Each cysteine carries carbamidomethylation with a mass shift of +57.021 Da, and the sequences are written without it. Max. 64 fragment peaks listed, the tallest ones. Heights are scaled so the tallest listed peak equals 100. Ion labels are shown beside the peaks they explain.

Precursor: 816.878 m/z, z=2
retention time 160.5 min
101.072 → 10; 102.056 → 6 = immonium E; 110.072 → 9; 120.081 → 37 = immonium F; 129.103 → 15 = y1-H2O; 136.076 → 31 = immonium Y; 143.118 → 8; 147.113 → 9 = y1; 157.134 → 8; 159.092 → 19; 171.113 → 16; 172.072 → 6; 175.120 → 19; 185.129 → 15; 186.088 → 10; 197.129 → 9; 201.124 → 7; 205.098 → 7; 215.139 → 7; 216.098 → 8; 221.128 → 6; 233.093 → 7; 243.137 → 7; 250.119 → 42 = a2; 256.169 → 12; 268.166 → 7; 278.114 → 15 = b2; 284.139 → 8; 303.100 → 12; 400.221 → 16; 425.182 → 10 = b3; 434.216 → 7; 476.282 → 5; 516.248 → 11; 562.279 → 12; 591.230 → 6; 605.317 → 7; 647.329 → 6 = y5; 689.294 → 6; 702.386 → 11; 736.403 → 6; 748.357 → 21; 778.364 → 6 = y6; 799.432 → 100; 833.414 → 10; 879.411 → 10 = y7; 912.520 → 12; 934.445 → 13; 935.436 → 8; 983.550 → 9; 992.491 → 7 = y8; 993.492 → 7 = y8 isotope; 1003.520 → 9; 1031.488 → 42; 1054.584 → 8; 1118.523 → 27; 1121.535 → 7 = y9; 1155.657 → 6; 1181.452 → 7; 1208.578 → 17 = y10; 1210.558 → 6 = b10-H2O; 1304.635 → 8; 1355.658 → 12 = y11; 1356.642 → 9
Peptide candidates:
- NYFSELTMELEEK (near certain, 99%)
Modified residues: none | Elemental formula: C72H109N15O26S | Theoretical neutral mass: 1631.7389 Da | Protein's organism: Homo sapiens

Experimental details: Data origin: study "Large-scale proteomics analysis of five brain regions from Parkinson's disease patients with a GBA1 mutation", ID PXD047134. Sample species: Homo sapiens. The sample: material: brain tissue; clinical group: idiopathic Parkinson's disease. Peptides were generated by digestion with trypsin. The instrument was Q Exactive HF, and the fragmentation method was HCD.